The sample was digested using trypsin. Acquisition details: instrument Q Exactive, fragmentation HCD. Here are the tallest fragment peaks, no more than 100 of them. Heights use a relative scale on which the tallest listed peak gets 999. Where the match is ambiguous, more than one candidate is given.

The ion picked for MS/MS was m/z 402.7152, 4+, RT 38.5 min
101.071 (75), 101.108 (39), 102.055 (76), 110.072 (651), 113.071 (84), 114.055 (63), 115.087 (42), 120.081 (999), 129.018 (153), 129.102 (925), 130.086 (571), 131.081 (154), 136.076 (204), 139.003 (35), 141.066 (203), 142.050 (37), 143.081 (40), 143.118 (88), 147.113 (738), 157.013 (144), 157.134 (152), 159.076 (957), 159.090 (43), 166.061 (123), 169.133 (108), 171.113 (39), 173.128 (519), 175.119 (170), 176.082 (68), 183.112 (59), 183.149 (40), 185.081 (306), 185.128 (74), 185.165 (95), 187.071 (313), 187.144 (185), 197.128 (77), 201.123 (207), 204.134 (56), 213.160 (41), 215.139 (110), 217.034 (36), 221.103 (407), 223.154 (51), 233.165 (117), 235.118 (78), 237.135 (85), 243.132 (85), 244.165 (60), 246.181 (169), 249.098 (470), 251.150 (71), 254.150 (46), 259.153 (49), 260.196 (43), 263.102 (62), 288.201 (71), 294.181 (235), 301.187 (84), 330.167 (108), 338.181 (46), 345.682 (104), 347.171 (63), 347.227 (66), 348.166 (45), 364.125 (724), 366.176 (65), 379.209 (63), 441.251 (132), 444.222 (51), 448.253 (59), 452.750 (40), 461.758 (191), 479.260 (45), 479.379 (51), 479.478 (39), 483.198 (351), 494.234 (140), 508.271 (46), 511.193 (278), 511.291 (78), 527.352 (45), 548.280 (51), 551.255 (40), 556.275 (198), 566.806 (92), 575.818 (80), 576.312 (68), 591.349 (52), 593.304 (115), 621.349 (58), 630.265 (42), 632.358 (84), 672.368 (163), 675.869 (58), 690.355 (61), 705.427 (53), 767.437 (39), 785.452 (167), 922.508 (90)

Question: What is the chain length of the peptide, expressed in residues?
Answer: 15 residues in total.

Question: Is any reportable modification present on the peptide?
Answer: No reportable modification.

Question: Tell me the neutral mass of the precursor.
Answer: 1606.832 Da = 4 × (m/z − 1.00728).

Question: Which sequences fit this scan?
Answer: DAASLEVHLSTHTVK
Posterior probability: 99%

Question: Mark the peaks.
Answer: 147.113 -> y1, 246.181 -> y2, 347.227 -> y3, 672.368 -> y6, 785.452 -> y7, 922.508 -> y8, 461.758 -> y8^2, 511.291 -> y9^2, 575.818 -> y10^2, 632.358 -> y11^2, 675.869 -> y12^2, 187.071 -> b2, 129.102 -> y1-H2O, 130.086 -> y1-NH3, 767.437 -> y7-H2O, 452.750 -> y8-H2O^2, 566.806 -> y10-H2O^2, 159.076 -> a2, 330.167 -> int SLE, 338.181 -> int HLS, 348.166 -> int EVH-H2O, 366.176 -> int EVH, 479.260 -> int LEVH, 101.108 -> imm K, 102.055 -> imm E, 110.072 -> imm H